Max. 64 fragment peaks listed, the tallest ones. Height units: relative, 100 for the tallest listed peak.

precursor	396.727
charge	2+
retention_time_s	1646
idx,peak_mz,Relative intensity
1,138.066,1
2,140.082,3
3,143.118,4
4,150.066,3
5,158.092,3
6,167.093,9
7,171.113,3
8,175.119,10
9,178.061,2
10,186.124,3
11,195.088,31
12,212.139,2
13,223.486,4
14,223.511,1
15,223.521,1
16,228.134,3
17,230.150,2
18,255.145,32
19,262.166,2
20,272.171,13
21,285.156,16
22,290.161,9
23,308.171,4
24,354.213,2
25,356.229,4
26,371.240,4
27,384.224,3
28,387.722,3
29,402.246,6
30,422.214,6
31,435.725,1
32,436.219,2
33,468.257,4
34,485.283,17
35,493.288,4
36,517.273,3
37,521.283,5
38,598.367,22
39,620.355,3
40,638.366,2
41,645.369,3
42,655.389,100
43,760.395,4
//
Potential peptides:
  HGINVPR 0.99
Modifications: none
Intensity explained: 87%
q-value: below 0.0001
Precursor neutral mass: 791.439 Da
Order not shown by the fragments: none
Peak identities: 143.118 -> internal GI-28, 158.092 -> y1-17, 167.093 -> a2, 171.113 -> internal GI, 175.119 -> y1, 195.088 -> b2, 228.134 -> internal IN, 255.145 -> y2-17, 272.171 -> y2, 285.156 -> internal GIN, 290.161 -> b3-18, 308.171 -> b3, 354.213 -> y3-17, 371.240 -> y3, 384.224 -> internal GINV, 387.722 -> parent-18^2, 422.214 -> b4, 468.257 -> y4-17, 485.283 -> y4, 493.288 -> a5, 521.283 -> b5, 598.367 -> y5, 638.366 -> y6-17, 655.389 -> y6

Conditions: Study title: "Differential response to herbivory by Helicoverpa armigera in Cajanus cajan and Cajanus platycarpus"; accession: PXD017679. Species sampled: Cajanus cajan. Proteolysis: trypsin. Instrument for these spectra: Q Exactive HF.